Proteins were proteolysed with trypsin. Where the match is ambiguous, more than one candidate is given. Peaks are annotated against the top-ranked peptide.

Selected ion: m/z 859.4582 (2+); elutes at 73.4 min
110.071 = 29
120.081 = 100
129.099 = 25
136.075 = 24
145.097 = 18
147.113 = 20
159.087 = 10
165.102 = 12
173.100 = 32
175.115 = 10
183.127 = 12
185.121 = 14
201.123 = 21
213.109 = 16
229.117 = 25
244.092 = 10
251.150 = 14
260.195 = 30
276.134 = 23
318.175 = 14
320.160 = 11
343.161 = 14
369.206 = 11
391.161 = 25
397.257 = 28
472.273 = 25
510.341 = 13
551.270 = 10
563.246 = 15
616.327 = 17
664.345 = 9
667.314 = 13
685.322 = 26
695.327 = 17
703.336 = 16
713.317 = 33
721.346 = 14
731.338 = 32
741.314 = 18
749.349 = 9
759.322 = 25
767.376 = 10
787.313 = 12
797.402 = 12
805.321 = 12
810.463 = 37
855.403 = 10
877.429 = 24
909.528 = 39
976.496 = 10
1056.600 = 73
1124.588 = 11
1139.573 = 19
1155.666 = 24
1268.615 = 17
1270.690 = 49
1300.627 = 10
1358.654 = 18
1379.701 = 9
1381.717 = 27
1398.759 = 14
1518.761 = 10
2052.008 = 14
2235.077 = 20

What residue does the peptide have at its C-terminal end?
The residue is lysine (K).

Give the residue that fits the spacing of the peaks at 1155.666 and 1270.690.
Between the peaks lies a gap of 115.024, matching aspartate (D), for which the residue mass is 115.027.

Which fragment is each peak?
147.113: y(1), 260.195: y(2), 397.257: y(3), 510.341: y(4), 810.463: y(6), 909.528: y(7), 1056.600: y(8), 1155.666: y(9), 1270.690: y(10), 1398.759: y(11), 320.160: b(3), 563.246: b(5), 1381.717: y(11)-NH3, 721.346: b(12)-NH3²⁺, 145.097: a(2), 244.092: internal-QD, 251.150: internal-LH, 276.134: internal-FQ, 343.161: internal-QDV, 391.161: internal-FQD, 551.270: internal-NWLH, 110.071: Imm-H, 120.081: Imm-F

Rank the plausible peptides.
TAFQDVFVNWLHIK (confident, 99%)

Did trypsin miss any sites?
None were missed.

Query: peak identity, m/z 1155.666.
m/z 1155.666 corresponds to y(9), i.e. the last 9 residues (VFVNWLHIK), charge 1+.